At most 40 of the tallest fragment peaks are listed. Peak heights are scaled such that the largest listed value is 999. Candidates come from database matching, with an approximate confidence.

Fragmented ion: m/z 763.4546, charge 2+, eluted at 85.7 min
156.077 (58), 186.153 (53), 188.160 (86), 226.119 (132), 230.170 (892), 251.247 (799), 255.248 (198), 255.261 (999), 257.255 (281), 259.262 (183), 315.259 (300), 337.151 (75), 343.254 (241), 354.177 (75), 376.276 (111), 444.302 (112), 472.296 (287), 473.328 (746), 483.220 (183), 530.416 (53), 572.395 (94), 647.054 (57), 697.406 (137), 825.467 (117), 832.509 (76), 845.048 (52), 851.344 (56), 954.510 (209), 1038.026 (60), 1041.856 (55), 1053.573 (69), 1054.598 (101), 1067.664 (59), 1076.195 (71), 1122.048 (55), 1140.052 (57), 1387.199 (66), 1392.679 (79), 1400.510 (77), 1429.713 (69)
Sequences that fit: {"[TMT6plex]-IEPQQEVPK[TMT6plex]": "very strong, 99%"}
Modifications: a TMT 6/10/11-plex tag on the N-terminus and a TMT 6/10/11-plex tag on K9
Mass error: +1.9 ppm
Cleavages seen: 7 of 8
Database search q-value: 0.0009
Protein: Reticulon-like protein (MGAL_10B026016, A0A8B6EAE0)
Protein's organism: Mytilus galloprovincialis
Observed mass: 1524.895 Da
Peak assignments: {"230.170": "whole tag", "315.259": "a(1)", "343.254": "b(1)", "354.177": "internal PQQ", "376.276": "y(1)", "444.302": "a(2)", "472.296": "b(2)", "473.328": "y(2)", "483.220": "internal EPQQ", "572.395": "y(3)", "697.406": "b(4)", "825.467": "b(5)", "954.510": "b(6)", "1053.573": "b(7)", "1054.598": "y(7)"}

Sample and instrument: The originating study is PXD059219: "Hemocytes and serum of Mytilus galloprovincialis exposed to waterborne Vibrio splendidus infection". Organism: Mytilus galloprovincialis. Conditions of this sample: run type: fraction series; material: hemocytes; tmt mix: 5 control and 5 Vibrio splendidus infected pools; fraction: high pH fraction 4. For digestion, trypsin was used. Instrument | LTQ Orbitrap Elite.